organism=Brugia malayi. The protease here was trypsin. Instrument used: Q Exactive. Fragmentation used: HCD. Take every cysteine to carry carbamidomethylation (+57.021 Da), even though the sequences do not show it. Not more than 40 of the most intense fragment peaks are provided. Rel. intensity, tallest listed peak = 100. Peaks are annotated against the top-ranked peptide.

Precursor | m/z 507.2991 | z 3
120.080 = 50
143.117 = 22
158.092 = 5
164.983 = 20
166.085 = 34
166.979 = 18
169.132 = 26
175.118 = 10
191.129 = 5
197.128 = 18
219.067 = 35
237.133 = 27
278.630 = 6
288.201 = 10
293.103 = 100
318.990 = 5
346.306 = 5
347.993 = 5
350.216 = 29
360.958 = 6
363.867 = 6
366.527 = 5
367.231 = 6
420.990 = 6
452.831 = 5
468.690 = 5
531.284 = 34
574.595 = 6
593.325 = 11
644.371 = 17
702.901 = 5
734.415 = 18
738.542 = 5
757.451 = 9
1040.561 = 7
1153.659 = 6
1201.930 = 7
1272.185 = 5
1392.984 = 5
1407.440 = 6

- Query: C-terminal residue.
  It is arginine (R).

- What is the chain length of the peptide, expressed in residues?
  It has 14 residues.

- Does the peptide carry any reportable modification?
  Nope.

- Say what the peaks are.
  m/z 175.118: y1
m/z 288.201: y2
m/z 531.284: y4
m/z 644.371: y5
m/z 757.451: y6
m/z 1040.561: y9
m/z 1153.659: y10
m/z 367.231: b4
m/z 158.092: y1-NH3
m/z 143.117: a2
m/z 593.325: int(PVIGPE)

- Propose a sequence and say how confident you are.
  {"AVPVIGPELINELR": 0.99}

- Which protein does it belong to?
  Major antigen, putative (Bma-lfi-1.1, A0A4E9FCT2), residues 304 to 317 (not unique: other genes encoding it, 1).